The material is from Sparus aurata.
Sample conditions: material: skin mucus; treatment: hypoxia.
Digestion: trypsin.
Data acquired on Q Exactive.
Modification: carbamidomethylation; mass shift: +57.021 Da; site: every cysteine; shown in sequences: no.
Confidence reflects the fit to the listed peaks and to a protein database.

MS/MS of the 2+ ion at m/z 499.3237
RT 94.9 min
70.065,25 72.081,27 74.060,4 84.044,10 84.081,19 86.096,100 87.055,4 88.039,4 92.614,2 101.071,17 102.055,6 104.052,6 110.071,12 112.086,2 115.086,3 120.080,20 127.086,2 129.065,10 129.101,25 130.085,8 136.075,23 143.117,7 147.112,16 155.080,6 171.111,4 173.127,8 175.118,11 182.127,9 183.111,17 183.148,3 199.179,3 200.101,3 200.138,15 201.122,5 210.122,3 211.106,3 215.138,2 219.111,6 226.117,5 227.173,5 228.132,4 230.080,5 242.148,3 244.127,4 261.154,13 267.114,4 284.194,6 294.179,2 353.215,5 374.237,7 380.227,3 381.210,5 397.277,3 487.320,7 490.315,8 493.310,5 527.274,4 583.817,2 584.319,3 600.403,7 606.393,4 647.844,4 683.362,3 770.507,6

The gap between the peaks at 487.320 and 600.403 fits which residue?
The spacing comes out at 113.083. That corresponds to leucine or isoleucine (L/I), residue mass 113.084.

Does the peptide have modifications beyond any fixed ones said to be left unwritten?
No, none.

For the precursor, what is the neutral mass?
(m/z − 1.00728) × 2 = 996.633 Da.

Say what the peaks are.
72.081 → imm. V
84.044 → imm. Q-NH3
84.081 → imm. K-NH3
86.096 → imm. L/I
87.055 → imm. N
101.071 → a1
129.101 → y1-H2O
130.085 → y1-NH3
143.117 → internal GL-CO
147.112 → y1
171.111 → internal GL
199.179 → internal LL-CO
200.138 → a2
210.122 → b2-H2O
211.106 → b2-NH3
227.173 → internal LL
228.132 → b2
244.127 → y2-NH3
261.154 → y2
284.194 → internal GLL
374.237 → y3
380.227 → b4-H2O
381.210 → b4-NH3
397.277 → internal GLLL
487.320 → y4
490.315 → parent-H2O^2
493.310 → b5-H2O
600.403 → y5
606.393 → b6-H2O
770.507 → y7

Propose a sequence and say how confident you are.
QVGLLLLNK, almost certain

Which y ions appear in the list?
y1, y2, y3, y4, y5 and y7.

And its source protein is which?
Importin 4 (IPO4, A0A671VLU9), residues 153 to 161.